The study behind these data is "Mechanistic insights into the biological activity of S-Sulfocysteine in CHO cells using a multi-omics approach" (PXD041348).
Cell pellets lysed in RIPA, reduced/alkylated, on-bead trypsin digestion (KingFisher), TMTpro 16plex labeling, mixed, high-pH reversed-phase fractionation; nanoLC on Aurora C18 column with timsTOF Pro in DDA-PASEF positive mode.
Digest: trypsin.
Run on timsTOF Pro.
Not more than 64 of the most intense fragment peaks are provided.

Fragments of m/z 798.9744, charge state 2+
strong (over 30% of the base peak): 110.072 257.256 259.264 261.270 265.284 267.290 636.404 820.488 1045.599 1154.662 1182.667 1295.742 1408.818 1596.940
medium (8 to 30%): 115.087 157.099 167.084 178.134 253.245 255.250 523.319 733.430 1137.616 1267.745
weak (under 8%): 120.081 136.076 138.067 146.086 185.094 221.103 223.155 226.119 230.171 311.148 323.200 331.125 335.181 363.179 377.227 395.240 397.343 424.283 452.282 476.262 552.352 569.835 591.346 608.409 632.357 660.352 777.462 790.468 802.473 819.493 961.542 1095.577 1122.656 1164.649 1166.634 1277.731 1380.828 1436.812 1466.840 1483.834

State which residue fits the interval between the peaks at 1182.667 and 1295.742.
Observed 113.075, residue mass 113.084, matched to leucine or isoleucine (L/I).

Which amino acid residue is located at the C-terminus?
Leucine or isoleucine, L/I.

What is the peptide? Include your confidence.
(tmtpro)-FALPSPQHILGL
Match confidence: 0.99

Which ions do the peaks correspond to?
y5 552.352; y7 +PQ 777.462; y9 +PS 961.542; b1 +(tmtpro)-F 452.282; b2 +A 523.319; b3 +L 636.404; b5 +PS 820.488; b7 +PQ 1045.599; b8 +H 1182.667; b9 +I 1295.742; b10 +L 1408.818; b11^2+ +G 733.430; b5-18 802.473; b8-18 1164.649; b9-18 1277.731; a1 424.283; a3 608.409; a8 1154.662; a9 1267.745; a10 1380.828; p-17^2+ 790.468; p 1596.940; internal PS 185.094; internal PQ 226.119; internal PQH 363.179; internal PQHI 476.262; Imm-H 110.072; Imm-F 120.081

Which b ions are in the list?
b1, b2, b3, b5, b7, b8, b9, b10 and b11.